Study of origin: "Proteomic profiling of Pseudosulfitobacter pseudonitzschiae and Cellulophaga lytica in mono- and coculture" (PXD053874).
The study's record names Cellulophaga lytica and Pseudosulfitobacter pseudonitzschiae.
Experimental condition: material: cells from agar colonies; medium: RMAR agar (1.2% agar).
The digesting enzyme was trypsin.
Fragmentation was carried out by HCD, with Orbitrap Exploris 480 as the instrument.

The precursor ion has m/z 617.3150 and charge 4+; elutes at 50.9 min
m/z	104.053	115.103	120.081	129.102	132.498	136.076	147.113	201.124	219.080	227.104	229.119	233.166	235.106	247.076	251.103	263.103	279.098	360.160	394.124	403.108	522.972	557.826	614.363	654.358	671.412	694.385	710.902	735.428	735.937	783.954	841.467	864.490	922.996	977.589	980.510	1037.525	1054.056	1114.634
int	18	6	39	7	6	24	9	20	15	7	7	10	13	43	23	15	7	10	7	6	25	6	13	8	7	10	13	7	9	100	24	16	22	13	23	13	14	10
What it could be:
- MDIFDYDPEILHIFSRDVLK 99%
Modifications: none
Formula: C114H172N26O33S
Precursor error: +0.3 ppm
Explained intensity: 86%
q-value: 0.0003
Protein: Nicotinamide mononucleotide adenylyltransferase (Celly_2735, F0RAI9)
Location: 428-447
Protein's organism: Cellulophaga lytica
Cleavage: one end was not made by the enzyme
Identified fragments: imm. M (104.053), imm. F (120.081), y1-H2O (129.102), imm. Y (136.076), y1 (147.113), int(DI-CO) (201.124), a2 (219.080), int(PE) (227.104), int(DI) (229.119), int(FS) (235.106), b2 (247.076), int(DY-CO) (251.103), int(FD) (263.103), int(DY) (279.098), b3 (360.160), int(DYD) (394.124), y13 3+ (522.972), y9 2+ (557.826), y10 2+ (614.363), y12 2+ (735.428), y13 2+ (783.954), y14 2+ (841.467), y7 (864.490), y15 2+ (922.996), y8 (977.589), y16 2+ (980.510), y17 2+ (1054.056), y9 (1114.634)